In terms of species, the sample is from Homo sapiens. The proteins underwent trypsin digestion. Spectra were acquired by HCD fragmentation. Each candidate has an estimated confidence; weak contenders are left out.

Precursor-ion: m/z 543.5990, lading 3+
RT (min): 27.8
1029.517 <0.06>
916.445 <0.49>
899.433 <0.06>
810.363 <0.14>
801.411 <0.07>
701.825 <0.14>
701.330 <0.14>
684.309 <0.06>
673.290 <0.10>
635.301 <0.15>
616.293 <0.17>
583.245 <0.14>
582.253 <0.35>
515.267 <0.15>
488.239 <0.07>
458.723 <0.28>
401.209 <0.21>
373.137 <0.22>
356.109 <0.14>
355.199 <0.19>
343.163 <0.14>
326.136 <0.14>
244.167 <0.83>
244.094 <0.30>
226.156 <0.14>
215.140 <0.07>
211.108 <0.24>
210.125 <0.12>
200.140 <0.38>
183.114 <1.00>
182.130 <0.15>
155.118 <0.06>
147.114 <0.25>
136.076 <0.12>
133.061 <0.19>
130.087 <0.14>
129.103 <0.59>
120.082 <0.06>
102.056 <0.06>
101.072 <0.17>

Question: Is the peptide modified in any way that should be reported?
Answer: Yep: deamidation on N7.

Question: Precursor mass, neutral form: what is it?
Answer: 1627.775 Da = 3 × (m/z − 1.00728).

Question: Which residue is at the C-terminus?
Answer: Lysine (K).

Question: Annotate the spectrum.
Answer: 147.114 [y1] | 244.167 [y2] | 488.239 [y4] | 616.293 [y5] | 801.411 [y7] | 401.209 [y7^2] | 916.445 [y8] | 458.723 [y8^2] | 1029.517 [y9] | 515.267 [y9^2] | 701.330 [y12^2] | 343.163 [b3] | 129.103 [y1-H2O] | 130.087 [y1-NH3] | 226.156 [y2-H2O] | 355.199 [y3-H2O] | 635.301 [y11-NH3^2] | 210.125 [b2-H2O] | 211.108 [b2-NH3] | 326.136 [b3-NH3] | 582.253 [b5-H2O] | 583.245 [b5-NH3] | 810.363 [b7-H2O] | 684.309 [b12-H2O^2] | 101.072 [a1] | 200.140 [a2] | 244.094 [int(DQ)] | 373.137 [int(DQE)] | 102.056 [imm E]

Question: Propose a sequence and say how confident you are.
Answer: QVDQELN(+0.98)GKQDEPK (0.99)

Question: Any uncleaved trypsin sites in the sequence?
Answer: Missed cleavage count: 1; located after K9.